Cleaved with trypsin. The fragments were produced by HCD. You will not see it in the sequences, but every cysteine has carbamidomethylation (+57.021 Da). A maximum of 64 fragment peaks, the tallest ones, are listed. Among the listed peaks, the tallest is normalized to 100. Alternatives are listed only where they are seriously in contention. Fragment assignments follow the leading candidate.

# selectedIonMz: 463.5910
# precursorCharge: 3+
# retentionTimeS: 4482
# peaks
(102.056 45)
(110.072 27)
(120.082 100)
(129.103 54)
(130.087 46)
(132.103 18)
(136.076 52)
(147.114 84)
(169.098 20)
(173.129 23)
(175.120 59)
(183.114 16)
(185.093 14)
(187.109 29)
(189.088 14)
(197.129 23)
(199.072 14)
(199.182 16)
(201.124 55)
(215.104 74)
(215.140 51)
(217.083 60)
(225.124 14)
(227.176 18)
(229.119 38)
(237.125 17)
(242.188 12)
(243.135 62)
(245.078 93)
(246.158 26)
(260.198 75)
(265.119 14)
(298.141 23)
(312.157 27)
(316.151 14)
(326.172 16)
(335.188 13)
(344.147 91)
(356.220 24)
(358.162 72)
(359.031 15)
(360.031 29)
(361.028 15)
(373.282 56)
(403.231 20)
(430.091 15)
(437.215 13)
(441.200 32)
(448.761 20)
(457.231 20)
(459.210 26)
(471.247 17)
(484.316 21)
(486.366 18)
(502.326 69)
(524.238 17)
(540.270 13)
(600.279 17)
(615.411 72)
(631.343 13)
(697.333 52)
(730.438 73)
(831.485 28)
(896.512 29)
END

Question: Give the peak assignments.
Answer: 147.114 y1 | 260.198 y2 | 373.282 y3 | 502.326 y4 | 615.411 y5 | 730.438 y6 | 831.485 y7 | 215.104 b2 | 344.147 b3 | 457.231 b4 | 129.103 y1-18 | 130.087 y1-17 | 242.188 y2-18 | 484.316 y4-18 | 540.270 b5-18 | 187.109 a2 | 316.151 a3 | 356.220 internal LEI | 358.162 internal DEL | 459.210 internal DELT | 471.247 internal DLEI | 102.056 imm(E)

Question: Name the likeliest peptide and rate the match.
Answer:
#1 VDELTTDLEILK: 99%

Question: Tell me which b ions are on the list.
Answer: b2, b3 and b4.

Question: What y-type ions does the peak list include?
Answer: y1, y2, y3, y4, y5, y6 and y7.